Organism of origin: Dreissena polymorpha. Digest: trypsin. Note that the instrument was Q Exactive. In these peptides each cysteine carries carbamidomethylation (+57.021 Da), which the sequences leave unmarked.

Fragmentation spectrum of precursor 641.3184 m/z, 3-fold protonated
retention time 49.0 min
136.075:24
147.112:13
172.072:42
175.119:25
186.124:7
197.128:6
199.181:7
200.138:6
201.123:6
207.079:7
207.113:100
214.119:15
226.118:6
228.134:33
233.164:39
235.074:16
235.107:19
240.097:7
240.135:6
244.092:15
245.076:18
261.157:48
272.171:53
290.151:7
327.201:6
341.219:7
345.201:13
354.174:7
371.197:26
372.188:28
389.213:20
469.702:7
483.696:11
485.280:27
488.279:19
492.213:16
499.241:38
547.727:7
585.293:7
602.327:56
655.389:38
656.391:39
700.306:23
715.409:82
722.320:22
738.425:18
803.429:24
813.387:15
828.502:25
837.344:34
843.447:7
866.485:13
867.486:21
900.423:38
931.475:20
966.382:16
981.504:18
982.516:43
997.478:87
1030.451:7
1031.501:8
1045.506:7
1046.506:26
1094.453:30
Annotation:
147.112  y1
207.079  a2
235.074  b2
261.157  y2
327.201  int(LNV)
341.219  int(LLN)
372.188  y3-NH3
389.213  y3
483.696  b8²⁺
488.279  y4
547.727  b9²⁺
585.293  y5-NH3
602.327  y5
715.409  y6
722.320  b6
828.502  y7
837.344  b7
966.382  b8
1030.451  b9-CH4SO
1094.453  b9
What it could be: {"M(+15.99)SMKEVDEQLLNVQNK": "45%", "M(+15.99)SMKEVDEQILNVQNK": "45%", "MSM(+15.99)KEVDEQLLNVQNK": "5%"}
Observed mass: 1920.933 Da
Probably co-isolated: GNLPSITCTYR [z=2] - b2 172.072, y1 175.119, y5 700.306, y6 813.387, y7 900.423, y8 997.478